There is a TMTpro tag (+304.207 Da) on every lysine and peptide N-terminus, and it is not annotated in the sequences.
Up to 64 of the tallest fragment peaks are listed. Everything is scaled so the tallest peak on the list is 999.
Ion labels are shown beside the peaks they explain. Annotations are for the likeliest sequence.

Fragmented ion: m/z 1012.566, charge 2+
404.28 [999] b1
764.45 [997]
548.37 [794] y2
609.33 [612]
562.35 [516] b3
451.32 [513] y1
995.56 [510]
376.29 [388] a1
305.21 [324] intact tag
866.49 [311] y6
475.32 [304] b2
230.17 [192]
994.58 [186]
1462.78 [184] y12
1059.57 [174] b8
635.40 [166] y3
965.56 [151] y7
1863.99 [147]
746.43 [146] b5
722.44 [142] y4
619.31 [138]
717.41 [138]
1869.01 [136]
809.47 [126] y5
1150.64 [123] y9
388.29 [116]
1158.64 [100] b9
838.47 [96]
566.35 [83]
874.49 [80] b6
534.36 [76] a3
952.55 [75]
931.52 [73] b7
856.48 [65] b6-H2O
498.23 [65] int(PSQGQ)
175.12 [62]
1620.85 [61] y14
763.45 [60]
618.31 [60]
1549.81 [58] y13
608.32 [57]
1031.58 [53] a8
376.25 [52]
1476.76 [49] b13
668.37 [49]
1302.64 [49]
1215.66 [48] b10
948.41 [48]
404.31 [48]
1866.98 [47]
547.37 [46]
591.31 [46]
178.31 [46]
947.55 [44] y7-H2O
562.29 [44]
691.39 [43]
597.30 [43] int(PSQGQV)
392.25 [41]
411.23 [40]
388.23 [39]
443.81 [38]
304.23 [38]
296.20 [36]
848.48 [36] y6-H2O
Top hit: VASPSQGQVGSSSPK
Estimated confidence: 0.99
Other contenders: none
PTMs: only the fixed ones; Calculated mass: 2023.1195 Da; Share of listed intensity explained: 58%; Bond coverage: 13 of 14; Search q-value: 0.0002; From protein: Plakophilin-4 (Pkp4, Q68FH0); Protein's organism: Mus musculus

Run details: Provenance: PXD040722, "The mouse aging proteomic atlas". organism=Mus musculus. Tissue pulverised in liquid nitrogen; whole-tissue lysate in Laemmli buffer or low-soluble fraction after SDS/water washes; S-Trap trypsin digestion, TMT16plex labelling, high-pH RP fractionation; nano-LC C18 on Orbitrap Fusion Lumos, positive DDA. The proteins had been digested by trypsin. The data come from Orbitrap Fusion Lumos.